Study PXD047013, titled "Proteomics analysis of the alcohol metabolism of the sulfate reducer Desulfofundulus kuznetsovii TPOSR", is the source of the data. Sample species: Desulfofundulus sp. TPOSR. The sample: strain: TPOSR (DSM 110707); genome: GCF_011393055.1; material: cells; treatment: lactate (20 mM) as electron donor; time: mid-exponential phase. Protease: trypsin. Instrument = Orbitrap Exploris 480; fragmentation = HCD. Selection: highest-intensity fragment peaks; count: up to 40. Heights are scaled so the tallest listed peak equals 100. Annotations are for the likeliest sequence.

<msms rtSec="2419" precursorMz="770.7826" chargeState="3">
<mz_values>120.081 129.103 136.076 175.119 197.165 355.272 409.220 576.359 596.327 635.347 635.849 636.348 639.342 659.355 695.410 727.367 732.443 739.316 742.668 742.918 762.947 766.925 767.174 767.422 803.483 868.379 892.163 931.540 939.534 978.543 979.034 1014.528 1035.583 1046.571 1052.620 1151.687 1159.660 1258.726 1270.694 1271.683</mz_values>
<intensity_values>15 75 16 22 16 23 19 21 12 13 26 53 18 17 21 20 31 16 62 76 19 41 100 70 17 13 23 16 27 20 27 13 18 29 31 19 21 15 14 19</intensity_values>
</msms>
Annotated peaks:
| m/z | ion |
|---|---|
| 120.08 | imm(F) |
| 129.10 | y1-H2O |
| 355.27 | b3 |
| 576.36 | y5 |
| 695.41 | b6 |
| 732.44 | y7 |
| 803.48 | y8 |
| 931.54 | y9 |
| 939.53 | b8 |
| 978.54 | y18(2+) |
| 1035.58 | b9-NH3 |
| 1046.57 | y10 |
| 1052.62 | b9 |
| 1151.69 | b10 |
| 1159.66 | y11 |
| 1258.73 | y12 |
Best hit: KILPENPFIVLDQAGVGKLMK
Certainty: 99%
Modified residues: none
Chemical formula: C107H180N26O28S
Theoretical neutral mass: 2309.3181 Da
Error: +3.4 ppm
Matched intensity: 35%
Bonds covered: 10 of 20
Measured neutral mass: 2309.326 Da